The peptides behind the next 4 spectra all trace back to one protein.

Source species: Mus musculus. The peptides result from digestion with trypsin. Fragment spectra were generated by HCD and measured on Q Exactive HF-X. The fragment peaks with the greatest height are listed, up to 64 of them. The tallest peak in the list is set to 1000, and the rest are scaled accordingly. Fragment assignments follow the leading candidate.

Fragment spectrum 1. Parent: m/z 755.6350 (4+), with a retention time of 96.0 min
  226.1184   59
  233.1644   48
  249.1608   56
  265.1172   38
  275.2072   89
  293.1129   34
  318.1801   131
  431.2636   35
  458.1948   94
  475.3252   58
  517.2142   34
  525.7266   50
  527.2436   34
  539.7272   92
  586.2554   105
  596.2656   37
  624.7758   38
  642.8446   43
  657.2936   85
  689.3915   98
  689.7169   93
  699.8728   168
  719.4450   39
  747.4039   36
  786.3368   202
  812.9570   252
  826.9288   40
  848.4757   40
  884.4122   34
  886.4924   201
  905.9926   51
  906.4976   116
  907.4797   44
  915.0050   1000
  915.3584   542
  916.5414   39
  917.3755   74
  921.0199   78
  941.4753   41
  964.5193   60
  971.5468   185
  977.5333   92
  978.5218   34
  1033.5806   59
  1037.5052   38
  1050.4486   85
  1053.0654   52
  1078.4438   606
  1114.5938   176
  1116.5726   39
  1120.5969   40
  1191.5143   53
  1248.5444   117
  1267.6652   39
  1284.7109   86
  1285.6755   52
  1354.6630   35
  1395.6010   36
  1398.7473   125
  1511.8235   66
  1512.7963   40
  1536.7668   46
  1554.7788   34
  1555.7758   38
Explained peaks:
915.0050,y16^2
1078.4438,b9
812.9570,y14^2
786.3368,b7
886.4924,y15^2
971.5468,y17^2
1114.5938,y9
699.8728,y12^2
318.1801,internal-LGF
1398.7473,y12
1248.5444,b11
906.4976,y16-17^2
586.2554,b5
458.1948,b8^2
539.7272,b9^2
977.5333,y8
275.2072,y2
1284.7109,y11
1050.4486,a9
657.2936,b6
1511.8235,y13
475.3252,y4
1191.5143,b10
1053.0654,y18^2
905.9926,y16-18^2
642.8446,y11^2
848.4757,y7
719.4450,y6
1267.6652,y11-17
265.1172,internal-EY-28
624.7758,b11^2
596.2656,b10^2
1395.6010,b12
747.4039,y13-18^2
431.2636,internal-LGFI
293.1129,internal-EY
Proposed peptide: GRQEDAEEYLGFILNGLHEEMLSLKK
How sure: confident, 99%

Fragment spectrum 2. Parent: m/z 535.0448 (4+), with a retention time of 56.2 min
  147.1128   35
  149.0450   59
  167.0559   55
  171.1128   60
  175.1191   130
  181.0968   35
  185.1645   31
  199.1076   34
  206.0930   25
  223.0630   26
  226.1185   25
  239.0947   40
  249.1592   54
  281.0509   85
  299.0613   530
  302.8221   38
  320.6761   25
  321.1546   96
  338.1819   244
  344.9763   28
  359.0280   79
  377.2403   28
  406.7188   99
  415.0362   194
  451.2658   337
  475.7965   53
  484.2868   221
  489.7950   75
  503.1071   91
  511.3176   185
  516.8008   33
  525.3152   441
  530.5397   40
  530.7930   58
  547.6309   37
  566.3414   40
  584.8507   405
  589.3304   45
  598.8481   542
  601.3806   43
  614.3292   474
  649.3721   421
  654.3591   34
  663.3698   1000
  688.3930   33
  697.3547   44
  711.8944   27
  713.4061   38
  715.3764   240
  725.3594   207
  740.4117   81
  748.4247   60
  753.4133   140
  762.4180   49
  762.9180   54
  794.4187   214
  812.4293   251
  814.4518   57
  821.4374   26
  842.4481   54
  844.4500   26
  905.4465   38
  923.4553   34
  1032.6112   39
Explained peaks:
663.3698,b12^2
598.8481,b11^2
614.3292,y4
525.3152,b10^2
451.2658,y3
812.4293,y6
338.1819,y2
715.3764,y5
484.2868,b4
794.4187,y6-18
753.4133,b14-18^2
175.1191,y1
406.7188,y6^2
321.1546,y2-17
489.7950,b9^2
171.1128,internal-PT-28
530.7930,parent-18^4 iso1
762.9180,b14^2 iso1
762.4180,b14^2
530.5397,parent-18^4
181.0968,internal-PT-18
923.4553,y7-18
199.1076,internal-PT
654.3591,b12-18^2
516.8008,b10-17^2
185.1645,a2
377.2403,b6^2
711.8944,b13^2
226.1185,internal-PGA
Proposed peptide: IVRDIRPGAAFEPTYIYR
How sure: confident, 99%

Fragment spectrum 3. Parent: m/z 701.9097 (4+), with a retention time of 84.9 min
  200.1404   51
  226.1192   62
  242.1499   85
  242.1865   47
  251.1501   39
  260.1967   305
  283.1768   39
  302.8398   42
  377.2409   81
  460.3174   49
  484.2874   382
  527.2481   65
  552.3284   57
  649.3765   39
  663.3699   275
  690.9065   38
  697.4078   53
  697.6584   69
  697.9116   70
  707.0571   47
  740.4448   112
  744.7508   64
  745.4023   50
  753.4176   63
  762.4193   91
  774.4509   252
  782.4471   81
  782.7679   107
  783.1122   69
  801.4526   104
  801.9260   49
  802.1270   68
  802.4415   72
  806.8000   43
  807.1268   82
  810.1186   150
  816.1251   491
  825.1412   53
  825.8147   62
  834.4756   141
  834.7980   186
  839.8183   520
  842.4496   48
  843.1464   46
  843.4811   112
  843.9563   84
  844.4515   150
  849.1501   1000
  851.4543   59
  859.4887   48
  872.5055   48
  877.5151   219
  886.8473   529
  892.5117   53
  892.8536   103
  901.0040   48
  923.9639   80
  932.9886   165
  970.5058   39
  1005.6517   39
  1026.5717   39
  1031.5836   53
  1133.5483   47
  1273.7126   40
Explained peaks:
849.1501,b22^3
886.8473,b23^3
816.1251,b21^3
484.2874,b4
260.1967,y2
663.3699,b12^2
774.4509,y20^3
844.4515,b15^2 iso1
740.4448,y12^2
762.4193,b14^2
843.9563,b15^2
377.2409,b6^2
782.4471,b20^3
697.9116,parent-17^4 iso1
697.6584,parent-17^4
744.7508,b19^3
753.4176,b14-18^2
226.1192,internal-PGA
697.4078,parent-18^4
460.3174,y4
242.1865,y2-18
707.0571,b18^3
1026.5717,y18^2
1005.6517,y8
Proposed peptide: IVRDIRPGAAFEPTYIYRLLTVIK
How sure: confident, 99%

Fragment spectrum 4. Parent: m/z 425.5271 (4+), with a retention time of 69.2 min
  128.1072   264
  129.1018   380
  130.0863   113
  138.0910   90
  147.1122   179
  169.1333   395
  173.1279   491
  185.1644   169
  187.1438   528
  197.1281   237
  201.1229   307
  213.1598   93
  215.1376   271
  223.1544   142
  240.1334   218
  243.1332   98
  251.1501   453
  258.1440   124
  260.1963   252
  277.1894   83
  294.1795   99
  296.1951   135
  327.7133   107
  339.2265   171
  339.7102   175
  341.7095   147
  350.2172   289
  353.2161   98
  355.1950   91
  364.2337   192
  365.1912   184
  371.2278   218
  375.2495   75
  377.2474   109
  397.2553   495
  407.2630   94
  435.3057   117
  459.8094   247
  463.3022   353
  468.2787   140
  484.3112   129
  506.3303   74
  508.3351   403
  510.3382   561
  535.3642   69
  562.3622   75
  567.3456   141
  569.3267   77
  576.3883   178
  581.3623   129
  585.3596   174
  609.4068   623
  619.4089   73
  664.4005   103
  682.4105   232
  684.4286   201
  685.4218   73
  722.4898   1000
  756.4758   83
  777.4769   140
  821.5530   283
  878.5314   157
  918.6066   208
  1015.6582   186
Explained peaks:
722.4898,y6
609.4068,y5
510.3382,y4
187.1438,internal-TL-28
397.2553,y3
173.1279,a2
251.1501,internal-LH
508.3351,y9^2
169.1333,internal-PV-28
129.1018,y1-18
463.3022,internal-LVLH
201.1229,b2
350.2172,internal-VLH
821.5530,y7
215.1376,internal-TL
260.1963,y2
459.8094,y8^2
197.1281,internal-PV
240.1334,internal-EK-18
371.2278,internal-LEK
918.6066,y8
684.4286,b6
364.2337,internal-LHL
1015.6582,y9
147.1122,y1
339.2265,y9^3
185.1644,internal-VL-28
878.5314,b8
223.1544,internal-LH-28
468.2787,internal-EKLP
296.1951,b3-18
484.3112,internal-LEKL
258.1440,internal-EK
130.0863,y1-17
294.1795,internal-PPV
353.2161,internal-LEK-18
243.1332,internal-LE
407.2630,internal-LPPV
213.1598,internal-VL
506.3303,internal-PPVLV
Proposed peptide: VTLEKLPPVLVLHLK
How sure: confident, 99%

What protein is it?
Ubiquitin carboxyl-terminal hydrolase 10 (Usp10, P52479).

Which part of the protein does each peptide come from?
IVRDIRPGAAFEPTYIYR (483-500), IVRDIRPGAAFEPTYIYRLLTVIK (483-506), GRQEDAEEYLGFILNGLHEEMLSLKK (513-538), VTLEKLPPVLVLHLK (667-681).

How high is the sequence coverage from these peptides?
That is 65 of 792 residues, so 8%.